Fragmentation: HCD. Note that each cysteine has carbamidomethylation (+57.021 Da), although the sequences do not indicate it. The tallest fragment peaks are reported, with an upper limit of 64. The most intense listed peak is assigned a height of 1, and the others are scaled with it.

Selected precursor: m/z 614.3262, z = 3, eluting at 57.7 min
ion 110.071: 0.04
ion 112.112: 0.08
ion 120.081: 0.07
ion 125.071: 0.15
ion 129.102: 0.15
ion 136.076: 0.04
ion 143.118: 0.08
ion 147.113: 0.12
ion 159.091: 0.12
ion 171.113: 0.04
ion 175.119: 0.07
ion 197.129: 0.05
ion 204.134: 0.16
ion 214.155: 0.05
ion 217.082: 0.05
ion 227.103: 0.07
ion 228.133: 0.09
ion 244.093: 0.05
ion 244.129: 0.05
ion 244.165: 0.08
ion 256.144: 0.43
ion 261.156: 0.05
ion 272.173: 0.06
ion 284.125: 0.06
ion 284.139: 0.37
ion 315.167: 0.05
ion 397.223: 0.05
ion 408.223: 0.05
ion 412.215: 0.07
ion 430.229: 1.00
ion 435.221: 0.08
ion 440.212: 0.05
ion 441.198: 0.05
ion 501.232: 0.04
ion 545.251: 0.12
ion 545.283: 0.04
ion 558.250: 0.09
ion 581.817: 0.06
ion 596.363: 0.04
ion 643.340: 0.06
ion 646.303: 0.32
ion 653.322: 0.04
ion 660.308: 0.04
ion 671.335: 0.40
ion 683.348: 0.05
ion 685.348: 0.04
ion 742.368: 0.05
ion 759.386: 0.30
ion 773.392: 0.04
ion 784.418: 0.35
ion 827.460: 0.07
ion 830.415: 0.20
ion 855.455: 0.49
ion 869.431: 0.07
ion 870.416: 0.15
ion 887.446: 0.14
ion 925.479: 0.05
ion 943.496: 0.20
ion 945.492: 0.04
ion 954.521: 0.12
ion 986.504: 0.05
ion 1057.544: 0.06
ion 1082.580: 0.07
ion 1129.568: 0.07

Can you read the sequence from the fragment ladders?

Converting the precursor at m/z 614.3262 (3+) to neutral mass gives 1839.957 Da.

Reading the y ions from the C-terminus, with water plus a proton (19.018) as the start:
y1 147.113: +128.095 = K
y2 204.134: +57.021 = G
y4 430.229: +226.095 = a gap consistent with E + P
y5 545.251: +115.022 = D
y6 646.303: +101.052 = T
y7 759.386: +113.083 = L/I
y8 887.446: +128.060 = Q
y9 986.504: +99.058 = V
y10 1057.544: +71.040 = A
Mass difference, last y ion to MH+: 783.42 = residues left unassigned

The b series goes from the N-terminus, and its starting value is a proton (1.007):
b2 244.129: +243.122 = a gap consistent with D + K, or R + S
b3 315.167: +71.038 = A
b? 501.232: +186.065 = a gap consistent with W, or A + D, or E + G
b? 558.250: +57.018 = G
b? 671.335: +113.085 = L/I
b? 784.418: +113.083 = L/I
b? 855.455: +71.037 = A
b? 954.521: +99.066 = V
b? 1082.580: +128.059 = Q

The steps fix <gap 243.122>A<gap 186.065>GLLAVQLTD<gap 226.095>GK, where a mass stands for residues that they leave open. L is written for L/I.

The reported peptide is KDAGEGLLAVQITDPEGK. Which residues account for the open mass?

243.122: KD, 243.122 by calculation
186.065: GE, 186.064 by calculation
226.095: PE, 226.095 by calculation
Its calculated mass is 1839.958 Da, and the precursor gives 1839.957.

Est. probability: 99%
What each peak is: y1-H2O at 129.102, int. GL-CO at 143.118, y1 at 147.113, int. GL at 171.113, y2 at 204.134, int. TD at 217.082, b2-NH3 at 227.103, int. VQ at 228.133, int. DAG at 244.093, b2 at 244.129, int. PEG at 284.125, b3 at 315.167, y4-H2O at 412.215, y4 at 430.229, y8-H2O++ at 435.221, b5 at 501.232, y5 at 545.251, b6 at 558.250, a7 at 643.340, y6 at 646.303, b7-H2O at 653.322, b7 at 671.335, y7-NH3 at 742.368, y7 at 759.386, b8 at 784.418, a9 at 827.460, b9 at 855.455, y8-H2O at 869.431, y8-NH3 at 870.416, y8 at 887.446, b10 at 954.521, y9 at 986.504, y10 at 1057.544, b11 at 1082.580